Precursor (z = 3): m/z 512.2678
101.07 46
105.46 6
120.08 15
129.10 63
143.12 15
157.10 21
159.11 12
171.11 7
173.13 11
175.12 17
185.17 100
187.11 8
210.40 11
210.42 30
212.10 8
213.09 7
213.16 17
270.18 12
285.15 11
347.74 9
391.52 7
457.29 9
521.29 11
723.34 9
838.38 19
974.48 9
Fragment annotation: 101.07 (imm. Q), 175.12 (y1), 185.17 (a2), 213.16 (b2), 270.18 (b3), 285.15 (internal GVQ), 457.29 (y4-CH4SO), 521.29 (y4), 723.34 (y6), 838.38 (y7), 974.48 (y9-CH4SO)
Putative peptide: VIGVQTVDSDAM[+15.9949]KR
Estimated confidence: strong
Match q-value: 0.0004
Protein: L-threonine dehydratase (ilvA, Q0KEJ4)
Organism: Cupriavidus necator
Precursor neutral mass: 1533.782 Da
Residues whose order the peaks leave open: V1-I2, V4-V7, S9-D10, A11-K13

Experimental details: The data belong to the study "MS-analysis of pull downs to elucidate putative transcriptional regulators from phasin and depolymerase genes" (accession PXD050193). The sample originates from Cupriavidus necator H16. Recorded for this sample: strain: Re2058/pCB113 (derived from H16); material: promoter pull-down eluate from crude protein extract; medium: mineral salts medium with canola oil and urea; treatment: promoter DNA pull-down. Protein digestion was performed with trypsin. The data come from Q Exactive HF. The software merged each recognised isotope cluster into one peak at charge 1.